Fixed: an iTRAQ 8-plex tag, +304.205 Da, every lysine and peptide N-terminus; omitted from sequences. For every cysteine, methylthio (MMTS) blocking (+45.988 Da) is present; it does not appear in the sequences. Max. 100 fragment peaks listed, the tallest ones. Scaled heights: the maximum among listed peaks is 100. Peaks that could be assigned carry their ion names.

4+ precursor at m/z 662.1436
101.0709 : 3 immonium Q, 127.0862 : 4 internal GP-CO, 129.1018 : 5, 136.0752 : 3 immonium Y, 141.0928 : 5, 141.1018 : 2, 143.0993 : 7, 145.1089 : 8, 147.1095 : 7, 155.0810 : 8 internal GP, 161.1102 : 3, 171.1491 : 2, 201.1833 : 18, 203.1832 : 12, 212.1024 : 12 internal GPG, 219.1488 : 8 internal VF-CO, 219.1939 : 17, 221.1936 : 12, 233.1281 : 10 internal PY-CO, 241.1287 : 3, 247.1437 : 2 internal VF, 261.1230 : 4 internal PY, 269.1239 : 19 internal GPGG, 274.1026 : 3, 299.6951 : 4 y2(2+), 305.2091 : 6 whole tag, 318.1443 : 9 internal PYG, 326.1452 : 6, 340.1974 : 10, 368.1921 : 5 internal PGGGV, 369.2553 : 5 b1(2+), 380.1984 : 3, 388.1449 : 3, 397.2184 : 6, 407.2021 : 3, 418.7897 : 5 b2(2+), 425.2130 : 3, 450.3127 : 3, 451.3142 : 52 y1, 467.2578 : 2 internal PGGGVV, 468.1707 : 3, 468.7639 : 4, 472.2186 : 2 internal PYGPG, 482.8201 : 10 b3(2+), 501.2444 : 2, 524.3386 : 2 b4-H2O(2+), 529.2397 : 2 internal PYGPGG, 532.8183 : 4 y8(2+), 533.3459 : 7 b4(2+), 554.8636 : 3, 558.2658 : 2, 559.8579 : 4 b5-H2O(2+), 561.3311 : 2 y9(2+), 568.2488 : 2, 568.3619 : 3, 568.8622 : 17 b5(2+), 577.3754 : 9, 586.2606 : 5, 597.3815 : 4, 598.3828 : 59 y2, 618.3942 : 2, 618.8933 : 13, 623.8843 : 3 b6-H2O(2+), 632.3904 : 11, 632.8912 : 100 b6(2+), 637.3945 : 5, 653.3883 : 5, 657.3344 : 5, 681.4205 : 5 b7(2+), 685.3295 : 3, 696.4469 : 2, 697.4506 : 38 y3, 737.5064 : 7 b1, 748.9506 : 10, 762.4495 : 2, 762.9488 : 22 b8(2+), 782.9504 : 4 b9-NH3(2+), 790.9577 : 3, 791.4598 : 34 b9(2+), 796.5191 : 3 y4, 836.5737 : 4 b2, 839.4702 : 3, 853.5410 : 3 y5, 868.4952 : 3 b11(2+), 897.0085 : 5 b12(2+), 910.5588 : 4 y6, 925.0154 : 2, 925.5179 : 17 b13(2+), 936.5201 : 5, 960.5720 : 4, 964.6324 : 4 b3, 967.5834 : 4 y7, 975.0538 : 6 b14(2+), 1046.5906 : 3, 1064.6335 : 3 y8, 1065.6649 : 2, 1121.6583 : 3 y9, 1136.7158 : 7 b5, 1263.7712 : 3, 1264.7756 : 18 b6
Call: KVQTAQPYGPGGGVVFK, probability 0.99
Chemical formula: C101[13C]21H197N30[15N]3O31
Monoisotopic mass: 2644.5469 Da
Error: -0.6 ppm
Intensity explained: 68%
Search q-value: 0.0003
Residues whose order the peaks leave open: none

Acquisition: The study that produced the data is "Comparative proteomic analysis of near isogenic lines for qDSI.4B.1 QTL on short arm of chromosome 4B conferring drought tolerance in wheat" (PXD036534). Material from Triticum aestivum was analysed. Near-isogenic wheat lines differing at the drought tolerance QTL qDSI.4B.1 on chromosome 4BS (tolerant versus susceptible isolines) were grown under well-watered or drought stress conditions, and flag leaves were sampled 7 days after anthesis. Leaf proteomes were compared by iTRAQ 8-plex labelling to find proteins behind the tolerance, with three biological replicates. Recorded for this sample: strain: near-isogenic line pair qDSI.4B.1-8; material: flag leaf; time: 7 days after anthesis; fraction: 8. The proteins had been digested by trypsin. Data were collected on Q Exactive HF.